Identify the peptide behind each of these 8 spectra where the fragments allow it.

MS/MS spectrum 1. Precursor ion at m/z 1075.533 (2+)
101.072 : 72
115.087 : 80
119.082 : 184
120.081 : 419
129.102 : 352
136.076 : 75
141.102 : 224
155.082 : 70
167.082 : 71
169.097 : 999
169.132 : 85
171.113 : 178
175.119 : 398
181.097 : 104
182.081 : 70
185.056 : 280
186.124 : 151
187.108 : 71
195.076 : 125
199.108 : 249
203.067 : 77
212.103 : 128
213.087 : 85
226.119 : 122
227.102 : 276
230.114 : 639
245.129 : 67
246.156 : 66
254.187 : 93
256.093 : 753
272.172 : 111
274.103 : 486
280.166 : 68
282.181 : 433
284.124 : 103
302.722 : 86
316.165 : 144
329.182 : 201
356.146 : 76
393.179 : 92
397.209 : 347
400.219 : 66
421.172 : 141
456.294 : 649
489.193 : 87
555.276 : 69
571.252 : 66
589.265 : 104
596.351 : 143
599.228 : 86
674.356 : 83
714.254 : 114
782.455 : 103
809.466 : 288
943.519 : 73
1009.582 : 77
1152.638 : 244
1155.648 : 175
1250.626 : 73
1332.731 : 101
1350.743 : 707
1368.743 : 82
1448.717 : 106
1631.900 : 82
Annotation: 175.119: y1 +R, 246.156: y2 +A, 456.294: y4 +PL, 1250.626: y12, 1448.717: y14 +PT, 203.067: b2 +DS, 274.103: b3 +A, 421.172: b4 +F, 589.265: b6 +PA, 596.351: y6-H3PO4, 782.455: y8-H3PO4, 1152.638: y12-H3PO4, 1350.743: y14-H3PO4, 1631.900: y17-H3PO4, 185.056: b2-H2O, 256.093: b3-H2O, 571.252: b6-H2O, 393.179: a4, 282.181: internal PAL, 316.165: internal AFP, 329.182: internal ASVA, 397.209: internal PTPT, 120.081: immonium F
Peptide call: DSAFPALPTPTTASVAS[Phospho]PLAR
Conf.: secure, 98%
Neutral mass: 2149.051 Da

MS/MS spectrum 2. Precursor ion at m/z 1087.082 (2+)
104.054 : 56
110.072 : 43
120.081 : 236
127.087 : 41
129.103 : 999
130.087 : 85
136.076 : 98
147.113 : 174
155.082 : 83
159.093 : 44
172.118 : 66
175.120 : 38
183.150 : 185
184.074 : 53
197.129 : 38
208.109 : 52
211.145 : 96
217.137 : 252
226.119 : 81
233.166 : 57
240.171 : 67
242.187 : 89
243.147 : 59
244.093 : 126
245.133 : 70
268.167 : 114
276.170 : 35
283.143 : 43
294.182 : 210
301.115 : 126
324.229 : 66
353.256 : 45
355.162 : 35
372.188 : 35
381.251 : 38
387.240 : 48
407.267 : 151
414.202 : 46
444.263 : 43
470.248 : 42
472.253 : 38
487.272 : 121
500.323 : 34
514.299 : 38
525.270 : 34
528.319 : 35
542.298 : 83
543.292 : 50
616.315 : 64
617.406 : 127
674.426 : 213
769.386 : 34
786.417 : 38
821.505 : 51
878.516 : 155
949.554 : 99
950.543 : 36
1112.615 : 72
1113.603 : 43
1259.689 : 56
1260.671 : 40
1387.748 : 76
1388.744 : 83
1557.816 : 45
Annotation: 147.113: y1 +K, 294.182: y2 +F, 407.267: y3 +L, 617.406: y5 +PI, 674.426: y6 +G, 878.516: y8 +GF, 949.554: y9 +A, 1112.615: y10 +Y, 1259.689: y11 +F, 1387.748: y13 +GA, 245.133: b2 +ML, 487.272: b4 +KN, 616.315: b5 +E, 786.417: b7 +GI, 129.103: y1-H2O, 130.087: y1-NH3, 276.170: y2-H2O, 470.248: b4-NH3, 217.137: a2, 127.087: internal GP-CO, 155.082: internal GP, 183.150: internal PI-CO, 211.145: internal PI, 242.187: internal LK, 243.147: internal KN, 244.093: internal NE, 268.167: internal GPI, 301.115: internal NEG, 324.229: internal PIL, 372.188: internal KNE, 381.251: internal GPIL, 414.202: internal NEGI, 104.054: immonium M, 120.081: immonium F, 136.076: immonium Y, 1388.744: y13 M+1
Peptide call: MLKNEGIGAFYAGFGPILFK
Conf.: secure, 99%
Neutral mass: 2172.149 Da

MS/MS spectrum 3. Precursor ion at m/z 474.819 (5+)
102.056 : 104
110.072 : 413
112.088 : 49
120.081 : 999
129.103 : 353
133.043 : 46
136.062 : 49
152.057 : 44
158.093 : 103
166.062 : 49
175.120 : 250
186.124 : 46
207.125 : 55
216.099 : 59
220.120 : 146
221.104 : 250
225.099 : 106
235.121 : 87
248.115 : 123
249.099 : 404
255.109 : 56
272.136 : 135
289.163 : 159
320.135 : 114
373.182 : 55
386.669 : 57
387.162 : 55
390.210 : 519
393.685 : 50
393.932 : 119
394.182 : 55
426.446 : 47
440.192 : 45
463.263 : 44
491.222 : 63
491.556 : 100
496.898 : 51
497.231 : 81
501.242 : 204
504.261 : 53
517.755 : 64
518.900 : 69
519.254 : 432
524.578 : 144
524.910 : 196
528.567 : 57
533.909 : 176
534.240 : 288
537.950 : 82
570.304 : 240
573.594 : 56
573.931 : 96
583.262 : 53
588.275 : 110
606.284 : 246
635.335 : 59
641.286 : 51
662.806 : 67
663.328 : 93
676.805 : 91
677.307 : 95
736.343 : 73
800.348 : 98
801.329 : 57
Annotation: 175.120: y1 +R, 289.163: y2 +N, 390.210: y3 +T, 519.254: y4 +E, 606.284: y5 +S, 497.231: b13+++, 158.093: y1-NH3, 272.136: y2-NH3, 373.182: y3-NH3, 501.242: y4-H2O, 588.275: y5-H2O, 248.115: b2-H2O, 249.099: b2-NH3, 320.135: b3-NH3, 736.343: b13-H2O++, 207.125: internal PH-CO, 216.099: internal TN, 225.099: internal HS, 235.121: internal PH, 102.056: immonium E, 110.072: immonium H, 112.088: immonium R-NH3, 120.081: immonium F, 133.043: immonium C(cam)
Peptide call: QHASC[Carbamidomethyl]PHHSHRPGQFSETNR
Conf.: probable, 90%
Neutral mass: 2369.059 Da

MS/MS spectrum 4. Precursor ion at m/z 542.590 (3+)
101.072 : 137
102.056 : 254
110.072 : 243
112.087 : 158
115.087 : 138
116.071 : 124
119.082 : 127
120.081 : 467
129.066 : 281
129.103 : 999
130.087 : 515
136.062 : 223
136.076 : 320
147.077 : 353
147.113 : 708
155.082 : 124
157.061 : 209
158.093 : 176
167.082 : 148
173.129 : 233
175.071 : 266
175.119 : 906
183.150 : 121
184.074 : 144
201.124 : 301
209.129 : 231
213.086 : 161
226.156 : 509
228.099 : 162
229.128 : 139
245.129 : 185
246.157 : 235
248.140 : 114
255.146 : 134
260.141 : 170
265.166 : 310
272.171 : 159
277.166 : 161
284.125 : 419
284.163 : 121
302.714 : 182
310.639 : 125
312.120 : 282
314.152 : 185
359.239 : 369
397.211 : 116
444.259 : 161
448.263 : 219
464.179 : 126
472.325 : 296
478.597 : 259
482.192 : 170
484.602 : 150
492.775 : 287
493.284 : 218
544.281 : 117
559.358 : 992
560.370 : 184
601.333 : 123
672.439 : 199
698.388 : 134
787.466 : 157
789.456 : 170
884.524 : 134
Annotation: 175.119: y1 +R, 246.157: y2 +A, 359.239: y3 +L, 472.325: y4 +L, 559.358: y5 +S, 672.439: y6 +I, 787.466: y7 +D, 884.524: y8 +P, 175.071: b2 +SS, 158.093: y1-NH3, 229.128: y2-NH3, 157.061: b2-H2O, 228.099: b3-H2O, 147.077: a2, 101.072: immonium Q, 112.087: immonium R-NH3
Peptide call: SSAGSQS[Phospho]GPDISLLAR
Conf.: uncertain, 50%
Close rivals: SSAGS[Phospho]QSGPDISLLAR - outside chance, 35%; SS[Phospho]AGSQSGPDISLLAR - outside chance, 5%
Positional isomers that this scan does not fully resolve.
Neutral mass: 1624.748 Da

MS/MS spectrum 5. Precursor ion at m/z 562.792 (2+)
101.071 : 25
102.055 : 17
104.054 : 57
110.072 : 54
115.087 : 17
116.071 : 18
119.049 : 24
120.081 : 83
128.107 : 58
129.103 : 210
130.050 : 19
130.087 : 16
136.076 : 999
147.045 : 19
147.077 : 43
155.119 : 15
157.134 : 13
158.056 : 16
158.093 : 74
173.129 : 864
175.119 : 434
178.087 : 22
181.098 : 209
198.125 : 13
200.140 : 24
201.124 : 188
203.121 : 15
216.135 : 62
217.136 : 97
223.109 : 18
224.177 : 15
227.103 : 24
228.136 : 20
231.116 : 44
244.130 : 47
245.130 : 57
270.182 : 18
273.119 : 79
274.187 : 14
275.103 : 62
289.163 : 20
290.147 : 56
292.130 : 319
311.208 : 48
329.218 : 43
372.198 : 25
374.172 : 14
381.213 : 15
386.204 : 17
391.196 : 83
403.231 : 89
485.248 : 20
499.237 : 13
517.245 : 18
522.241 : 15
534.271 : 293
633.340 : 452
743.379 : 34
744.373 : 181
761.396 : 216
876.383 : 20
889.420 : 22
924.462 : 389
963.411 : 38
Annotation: 175.119: y1 +R, 290.147: y2 +D, 403.231: y3 +I, 534.271: y4 +M, 633.340: y5 +V, 761.396: y6 +Q, 924.462: y7 +Y, 201.124: b2 +SI, 158.093: y1-NH3, 273.119: y2-NH3, 386.204: y3-NH3, 517.245: y4-NH3, 744.373: y6-NH3, 372.198: y6-H2O++, 173.129: a2, 200.140: internal QV-CO, 203.121: internal VM-CO, 217.136: internal MI-CO, 228.136: internal QV, 231.116: internal VM, 245.130: internal MI, 292.130: internal YQ, 391.196: internal YQV, 522.241: internal YQVM, 101.071: immonium Q, 104.054: immonium M, 136.076: immonium Y
Peptide call: SIYQVMIDR
Conf.: secure, 99%
Neutral mass: 1123.569 Da

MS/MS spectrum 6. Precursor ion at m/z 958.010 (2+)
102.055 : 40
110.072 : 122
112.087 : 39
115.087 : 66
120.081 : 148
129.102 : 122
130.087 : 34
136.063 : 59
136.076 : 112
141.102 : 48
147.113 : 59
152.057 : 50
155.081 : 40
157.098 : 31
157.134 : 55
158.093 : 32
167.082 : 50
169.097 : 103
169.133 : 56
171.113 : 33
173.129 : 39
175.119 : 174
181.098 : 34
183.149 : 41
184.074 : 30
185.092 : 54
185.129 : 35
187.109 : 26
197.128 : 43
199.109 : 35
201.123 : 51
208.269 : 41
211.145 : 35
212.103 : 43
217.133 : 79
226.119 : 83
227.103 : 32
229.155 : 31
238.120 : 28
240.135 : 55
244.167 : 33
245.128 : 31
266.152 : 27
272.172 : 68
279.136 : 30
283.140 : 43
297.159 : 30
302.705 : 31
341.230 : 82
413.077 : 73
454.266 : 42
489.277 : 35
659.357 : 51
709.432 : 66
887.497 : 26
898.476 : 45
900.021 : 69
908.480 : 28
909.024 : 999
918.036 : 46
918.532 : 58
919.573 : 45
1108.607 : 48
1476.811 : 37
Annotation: 175.119: y1 +R, 489.277: y5, 185.129: b2 +LA, 341.230: b3 +R, 709.432: b7, 919.573: b9 +PL, 158.093: y1-NH3, 245.128: y2-NH3, 898.476: y10-H3PO4, 1108.607: y12-H3PO4, 1476.811: y16-H3PO4, 157.134: a2, 909.024: precursor-H3PO4++, 112.087: immonium R-NH3
Peptide call: LARPTGLPLPGS[Phospho]VSAGVSR
Conf.: uncertain, 45%
Close rivals: LARPTGLPLPGSVS[Phospho]AGVSR - uncertain, 40%
Positional isomers that this scan does not fully resolve.
Neutral mass: 1914.005 Da

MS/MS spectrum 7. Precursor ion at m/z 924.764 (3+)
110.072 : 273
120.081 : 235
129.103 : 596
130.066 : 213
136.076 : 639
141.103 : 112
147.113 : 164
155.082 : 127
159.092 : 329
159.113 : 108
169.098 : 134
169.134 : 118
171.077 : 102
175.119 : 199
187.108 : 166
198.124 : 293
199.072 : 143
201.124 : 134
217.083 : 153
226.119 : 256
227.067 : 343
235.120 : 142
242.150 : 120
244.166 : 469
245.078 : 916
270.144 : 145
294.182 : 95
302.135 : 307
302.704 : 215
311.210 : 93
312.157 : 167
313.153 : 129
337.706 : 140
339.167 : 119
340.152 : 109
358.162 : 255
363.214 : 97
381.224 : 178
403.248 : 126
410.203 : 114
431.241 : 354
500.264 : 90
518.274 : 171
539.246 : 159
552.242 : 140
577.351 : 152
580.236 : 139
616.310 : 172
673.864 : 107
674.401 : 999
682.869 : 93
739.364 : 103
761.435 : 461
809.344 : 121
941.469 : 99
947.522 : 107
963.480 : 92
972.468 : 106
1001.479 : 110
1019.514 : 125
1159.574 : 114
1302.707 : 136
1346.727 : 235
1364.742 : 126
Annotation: 147.113: y1 +K, 244.166: y2 +P, 381.224: y3 +H, 577.351: y5 +PV, 674.401: y6 +P, 337.706: y6++, 761.435: y7 +S, 947.522: y8 +W, 1159.574: y21++, 129.103: y1-H2O, 363.214: y3-H2O, 171.077: b2-H3PO4, 270.144: b3-H3PO4, 294.182: internal PPV, 431.241: internal PPVH, 110.072: immonium H, 159.092: immonium W
Peptide call: TS[Phospho]VSAESLKPVTDNSDNWSPPVHPK
Conf.: uncertain, 55%
Close rivals: T[Phospho]SVSAESLKPVTDNSDNWSPPVHPK - outside chance, 15%; TSVS[Phospho]AESLKPVTDNSDNWSPPVHPK - outside chance, 10%
Positional isomers that this scan does not fully resolve.
Neutral mass: 2771.270 Da

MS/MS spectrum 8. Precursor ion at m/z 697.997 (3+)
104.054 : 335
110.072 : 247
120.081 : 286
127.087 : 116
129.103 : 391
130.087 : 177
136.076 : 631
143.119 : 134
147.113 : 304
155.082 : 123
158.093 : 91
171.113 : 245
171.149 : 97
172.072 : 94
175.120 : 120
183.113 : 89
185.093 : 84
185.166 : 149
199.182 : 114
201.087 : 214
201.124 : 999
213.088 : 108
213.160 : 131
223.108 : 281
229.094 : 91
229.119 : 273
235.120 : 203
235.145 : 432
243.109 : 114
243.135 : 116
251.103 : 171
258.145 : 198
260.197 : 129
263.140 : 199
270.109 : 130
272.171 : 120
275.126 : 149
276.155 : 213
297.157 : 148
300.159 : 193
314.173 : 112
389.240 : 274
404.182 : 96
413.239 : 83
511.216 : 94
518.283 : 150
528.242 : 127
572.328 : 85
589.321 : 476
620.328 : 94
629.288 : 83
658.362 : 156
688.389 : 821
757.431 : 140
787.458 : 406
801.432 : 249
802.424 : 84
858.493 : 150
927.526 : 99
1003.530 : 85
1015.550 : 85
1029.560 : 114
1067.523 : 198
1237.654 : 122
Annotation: 147.113: y1 +K, 276.155: y2 +E, 389.240: y3 +L, 518.283: y4 +E, 589.321: y5 +A, 688.389: y6 +V, 787.458: y7 +V, 858.493: y8 +A, 1029.560: y10 +GN, 229.119: b2 +DL, 528.242: b6, 629.288: b7 +T, 129.103: y1-H2O, 130.087: y1-NH3, 511.216: b6-NH3, 201.124: a2, 258.145: a3, 143.119: internal LG-CO, 171.113: internal LG, 172.072: internal GN, 201.087: internal AE, 229.094: internal GGN, 243.109: internal GNA, 243.135: internal EL, 314.173: internal AEL, 413.239: internal VAEL, 104.054: immonium M
Peptide call: DLGGNATTSDMGNAVVAELEK
Conf.: secure, 99%
Neutral mass: 2090.969 Da

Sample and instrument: Sample from Neurospora crassa. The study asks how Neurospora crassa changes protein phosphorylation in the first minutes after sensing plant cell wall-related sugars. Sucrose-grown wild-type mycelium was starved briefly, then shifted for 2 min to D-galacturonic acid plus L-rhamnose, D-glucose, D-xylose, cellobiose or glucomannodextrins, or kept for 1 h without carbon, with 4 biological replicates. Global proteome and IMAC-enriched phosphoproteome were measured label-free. The proteins had been digested by trypsin. Instrument of acquisition: Q Exactive.